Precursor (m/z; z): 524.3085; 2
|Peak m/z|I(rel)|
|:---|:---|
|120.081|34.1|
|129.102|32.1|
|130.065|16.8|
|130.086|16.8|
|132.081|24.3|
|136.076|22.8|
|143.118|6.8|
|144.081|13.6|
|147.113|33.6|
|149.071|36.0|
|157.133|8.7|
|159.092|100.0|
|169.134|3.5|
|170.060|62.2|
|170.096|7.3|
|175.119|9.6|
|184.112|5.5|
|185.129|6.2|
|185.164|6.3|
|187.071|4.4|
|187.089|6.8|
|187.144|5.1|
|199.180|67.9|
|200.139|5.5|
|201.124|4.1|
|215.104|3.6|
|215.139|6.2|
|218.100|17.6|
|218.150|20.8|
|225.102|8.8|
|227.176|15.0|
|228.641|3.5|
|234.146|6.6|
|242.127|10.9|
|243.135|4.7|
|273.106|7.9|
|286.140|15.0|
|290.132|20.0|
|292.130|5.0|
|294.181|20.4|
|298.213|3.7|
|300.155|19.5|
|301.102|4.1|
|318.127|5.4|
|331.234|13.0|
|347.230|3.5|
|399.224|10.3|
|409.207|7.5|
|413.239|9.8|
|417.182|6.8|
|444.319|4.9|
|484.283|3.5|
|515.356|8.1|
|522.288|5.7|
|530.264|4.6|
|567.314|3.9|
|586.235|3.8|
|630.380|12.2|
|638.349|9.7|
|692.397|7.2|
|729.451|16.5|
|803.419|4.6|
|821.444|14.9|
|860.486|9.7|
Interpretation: LIEGILDFK
ID confidence: 0.99
Chemical formula: C50H82N10O14
Theoretical neutral mass: 1046.6012 Da
Matched intensity: 33%
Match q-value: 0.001
From protein: Carnitine O-acetyltransferase (CRAT, A0A8V1AHE6)
Species: Gallus gallus
Observed mass: 1046.602 Da
Stretches of unproven order: none
Peak assignments:
* 147.11 = y_1 +K
* 294.18 = y_2 +F
* 409.21 = y_3 +D
* 522.29 = y_4 +L
* 692.40 = y_6 +GI
* 821.44 = y_7 +E
* 227.18 = b_2 +LI
* 413.24 = b_4 +EG
* 129.10 = y_1-H2O
* 130.09 = y_1-NH3
* 199.18 = a_2
* 300.16 = internal IEG
* 399.22 = internal GILD
* 120.08 = imm. F

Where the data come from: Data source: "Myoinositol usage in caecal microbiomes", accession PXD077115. The specimen is from Gallus gallus. Culture cell pellets washed in PBS, lysed in SDS buffer, SDS-PAGE with in-gel trypsin digestion, C18 stage-tip cleanup; label-free LC-MS/MS on Orbitrap; protein-SIP analysis with Sipros4. Conditions of this sample: material: enrichment culture cell pellet from caecal digesta; treatment: 13C-labelled myo-inositol, 1 mM; dose: 1 mM; time: 8 hour incubation; medium: anaerobic minimal medium, 39 °C. Protein digestion was performed with trypsin. Measured on Q Exactive HF (HCD).